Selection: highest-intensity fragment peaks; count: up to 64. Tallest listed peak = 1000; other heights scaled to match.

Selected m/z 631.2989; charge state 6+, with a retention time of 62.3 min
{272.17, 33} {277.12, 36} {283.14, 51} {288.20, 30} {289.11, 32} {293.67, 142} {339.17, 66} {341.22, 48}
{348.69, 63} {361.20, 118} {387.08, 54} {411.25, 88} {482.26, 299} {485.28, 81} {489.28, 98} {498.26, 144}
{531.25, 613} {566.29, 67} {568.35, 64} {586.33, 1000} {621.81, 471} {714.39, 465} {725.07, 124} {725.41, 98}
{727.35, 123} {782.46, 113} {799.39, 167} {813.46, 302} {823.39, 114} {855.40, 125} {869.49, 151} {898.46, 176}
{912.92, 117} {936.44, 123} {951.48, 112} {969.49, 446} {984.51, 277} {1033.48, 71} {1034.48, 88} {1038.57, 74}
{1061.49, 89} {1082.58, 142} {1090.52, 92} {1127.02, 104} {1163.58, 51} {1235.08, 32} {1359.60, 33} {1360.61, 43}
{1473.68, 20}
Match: GGSSFYTLTSSNISKWELDDSSEKQVHSWDVHR [0.90]
Modified residues: none
Formula: C165H244N46O57
Error: -2.9 ppm
Share of listed intensity explained: 12%
Bonds covered: 8 of 32
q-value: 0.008
From protein: Nuclear pore complex protein Nup133 (Nup133, Q8R0G9)
Taxon: Mus musculus
Precursor neutral mass: 3781.750 Da
Order not shown by the fragments: G1-S4, F5-I13, S14-K15, W16-L18, D20-V26, S28-D30, V31-R33
Peak identities:
b4	289.11
y3	411.25
y6	799.39
y20 3+	823.39
y14 2+	855.40
y15 2+	912.92
y7	936.44
y18 2+	1127.02

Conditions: Biological source: Mus musculus. Conditions of this sample: material: nuclear extract; extract: GFP-trap immunoprecipitate. Peptides were generated by digestion with trypsin. Measured on Q Exactive HF-X (HCD).